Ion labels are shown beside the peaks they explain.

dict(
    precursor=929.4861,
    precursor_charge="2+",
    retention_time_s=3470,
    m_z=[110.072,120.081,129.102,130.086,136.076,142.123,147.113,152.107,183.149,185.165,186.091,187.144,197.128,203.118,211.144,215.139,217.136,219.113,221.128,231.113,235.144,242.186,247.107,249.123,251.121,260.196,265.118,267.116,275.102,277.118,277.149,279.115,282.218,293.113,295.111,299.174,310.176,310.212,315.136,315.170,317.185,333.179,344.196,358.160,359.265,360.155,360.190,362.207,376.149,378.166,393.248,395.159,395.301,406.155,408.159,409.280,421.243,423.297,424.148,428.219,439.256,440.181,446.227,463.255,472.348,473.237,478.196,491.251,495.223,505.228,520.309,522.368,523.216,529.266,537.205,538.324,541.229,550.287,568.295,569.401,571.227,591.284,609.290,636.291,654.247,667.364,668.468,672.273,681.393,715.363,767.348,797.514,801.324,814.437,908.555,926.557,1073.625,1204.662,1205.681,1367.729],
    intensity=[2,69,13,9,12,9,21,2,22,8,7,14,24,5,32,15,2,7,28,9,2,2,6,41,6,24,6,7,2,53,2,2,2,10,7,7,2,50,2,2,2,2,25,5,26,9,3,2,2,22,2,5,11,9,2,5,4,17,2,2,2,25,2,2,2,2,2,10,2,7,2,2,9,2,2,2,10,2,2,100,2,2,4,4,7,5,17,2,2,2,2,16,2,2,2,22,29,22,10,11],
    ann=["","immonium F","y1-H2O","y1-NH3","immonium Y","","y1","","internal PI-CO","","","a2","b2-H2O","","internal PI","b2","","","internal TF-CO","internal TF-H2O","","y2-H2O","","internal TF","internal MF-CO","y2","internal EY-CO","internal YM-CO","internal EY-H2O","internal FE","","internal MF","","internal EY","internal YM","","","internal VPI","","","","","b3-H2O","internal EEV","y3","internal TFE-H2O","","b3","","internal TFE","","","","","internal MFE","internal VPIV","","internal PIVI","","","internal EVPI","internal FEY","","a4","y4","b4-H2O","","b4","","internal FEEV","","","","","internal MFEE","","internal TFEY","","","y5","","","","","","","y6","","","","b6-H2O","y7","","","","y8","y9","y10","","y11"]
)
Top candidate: ITFEYMFEEVPIVIK 0.99
Modifications: none | Theoretical neutral mass: 1856.9634 Da | Explained intensity: 83% | Protein match: Eukaryotic translation initiation factor 3 subunit H (EIF3H, O15372) | Residues: 192-206 | Taxon: Homo sapiens | Observed mass: 1856.958 Da | Order not fixed by the main ion series: I1-T2

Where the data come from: The material is from Homo sapiens. Fragmentation technique: HCD.